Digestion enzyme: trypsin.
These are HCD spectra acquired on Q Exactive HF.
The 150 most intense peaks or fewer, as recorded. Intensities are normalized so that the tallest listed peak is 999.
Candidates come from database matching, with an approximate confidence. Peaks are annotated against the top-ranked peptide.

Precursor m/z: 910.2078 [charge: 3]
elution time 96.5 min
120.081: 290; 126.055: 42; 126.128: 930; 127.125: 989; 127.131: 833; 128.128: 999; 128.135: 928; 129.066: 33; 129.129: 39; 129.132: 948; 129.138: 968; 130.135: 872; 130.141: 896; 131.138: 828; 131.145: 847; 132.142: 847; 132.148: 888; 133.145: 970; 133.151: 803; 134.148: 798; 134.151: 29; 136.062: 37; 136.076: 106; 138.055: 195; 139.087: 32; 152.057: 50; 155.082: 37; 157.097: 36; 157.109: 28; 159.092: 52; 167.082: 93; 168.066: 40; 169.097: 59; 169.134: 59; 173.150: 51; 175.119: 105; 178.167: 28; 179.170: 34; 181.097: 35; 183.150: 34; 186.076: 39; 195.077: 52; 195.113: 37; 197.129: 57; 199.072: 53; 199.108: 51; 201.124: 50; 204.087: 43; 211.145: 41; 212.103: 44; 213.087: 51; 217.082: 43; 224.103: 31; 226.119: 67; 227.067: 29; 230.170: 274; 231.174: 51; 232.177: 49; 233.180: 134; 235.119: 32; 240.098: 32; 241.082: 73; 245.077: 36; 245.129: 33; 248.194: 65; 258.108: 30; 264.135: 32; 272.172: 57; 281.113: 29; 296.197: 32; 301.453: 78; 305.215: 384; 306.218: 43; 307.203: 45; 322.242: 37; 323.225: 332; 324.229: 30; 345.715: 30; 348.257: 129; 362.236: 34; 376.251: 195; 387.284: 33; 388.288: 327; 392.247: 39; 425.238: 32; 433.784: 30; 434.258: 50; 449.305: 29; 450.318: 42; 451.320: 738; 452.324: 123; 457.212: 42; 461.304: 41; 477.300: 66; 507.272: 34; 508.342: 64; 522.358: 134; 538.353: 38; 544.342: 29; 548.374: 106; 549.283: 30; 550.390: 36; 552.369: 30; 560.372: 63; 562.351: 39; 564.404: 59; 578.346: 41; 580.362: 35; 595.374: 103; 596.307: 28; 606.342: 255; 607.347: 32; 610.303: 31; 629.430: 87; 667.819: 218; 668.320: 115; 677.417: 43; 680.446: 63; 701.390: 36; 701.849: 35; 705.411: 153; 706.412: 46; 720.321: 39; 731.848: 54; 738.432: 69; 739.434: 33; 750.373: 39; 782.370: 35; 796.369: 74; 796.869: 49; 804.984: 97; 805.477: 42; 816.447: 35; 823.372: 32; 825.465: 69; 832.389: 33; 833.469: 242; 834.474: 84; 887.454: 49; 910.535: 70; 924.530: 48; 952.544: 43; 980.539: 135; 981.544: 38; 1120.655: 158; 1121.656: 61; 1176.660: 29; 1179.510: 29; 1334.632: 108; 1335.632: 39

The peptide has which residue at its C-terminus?
Lysine, written K.

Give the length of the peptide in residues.
It has 17 residues.

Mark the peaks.
120.081 immonium F | 126.128 reporter | 127.125 reporter | 127.131 reporter | 128.128 reporter | 128.135 reporter | 129.129 reporter | 129.132 reporter | 129.138 reporter | 130.135 reporter | 130.141 reporter | 131.138 reporter | 131.145 reporter | 132.142 reporter | 132.148 reporter | 133.145 reporter | 133.151 reporter | 134.148 reporter | 134.151 reporter | 296.197 internal PVV | 305.215 cleaved tag | 306.218 cleaved tag M+1 | 348.257 a1+ | 376.251 b1+ | 449.305 a2+ | 451.320 y1+ | 452.324 y1+ M+1 | 477.300 b2+ | 522.358 y2+ | 578.346 a3+ | 606.342 b3+ | 607.347 b3+ M+1 | 629.430 internal PVK[TMTpro] | 677.417 a4+ | 705.411 b4+ | 706.412 b4+ M+1 | 738.432 y4+ | 739.434 y4+ M+1 | 804.984 b9++ | 805.477 a5+ | 816.447 b5-NH3+ | 825.465 y5+ | 833.469 b5+ | 834.474 b5+ M+1 | 924.530 y6+ | 952.544 a6+ | 980.539 b6+ | 981.544 b6+ M+1 | 1120.655 y8+ | 1121.656 y8+ M+1 | 1176.660 b8+

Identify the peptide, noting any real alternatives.
[TMTpro]-ATEVQFPVK[TMTpro]PVVSSEAK[TMTpro], very high

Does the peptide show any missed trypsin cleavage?
Zero.

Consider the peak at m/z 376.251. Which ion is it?
That's b1+ at m/z 376.251, in other words the first residue (A), charge 1+.